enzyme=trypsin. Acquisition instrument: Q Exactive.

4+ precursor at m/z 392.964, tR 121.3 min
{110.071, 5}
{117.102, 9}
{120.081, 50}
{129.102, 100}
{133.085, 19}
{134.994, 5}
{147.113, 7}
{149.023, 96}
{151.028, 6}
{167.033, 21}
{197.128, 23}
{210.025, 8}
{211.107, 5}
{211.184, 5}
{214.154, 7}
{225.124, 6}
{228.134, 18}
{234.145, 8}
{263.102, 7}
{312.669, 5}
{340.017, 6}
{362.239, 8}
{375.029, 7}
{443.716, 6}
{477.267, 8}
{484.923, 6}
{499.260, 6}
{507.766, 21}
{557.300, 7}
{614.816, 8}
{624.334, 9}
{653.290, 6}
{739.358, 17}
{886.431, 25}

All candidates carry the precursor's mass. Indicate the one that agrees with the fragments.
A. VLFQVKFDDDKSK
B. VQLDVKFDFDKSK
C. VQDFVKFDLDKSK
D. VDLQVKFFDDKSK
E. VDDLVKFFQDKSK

The answer is B. Matches (b and y ions) = 4 for A, 13 for B, 5 for C, 9 for D and 4 for E.

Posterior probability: 0.99
Interpreted peaks:
- y1, 147.113
- y2, 234.145
- y3, 362.239
- y4, 477.267
- y5, 624.334
- y5++, 312.669
- y6, 739.358
- y7, 886.431
- y7++, 443.716
- y8++, 507.766
- y9++, 557.300
- y10++, 614.816
- b2, 228.134
- y1-H2O, 129.102
- b2-NH3, 211.107
- imm(F), 120.081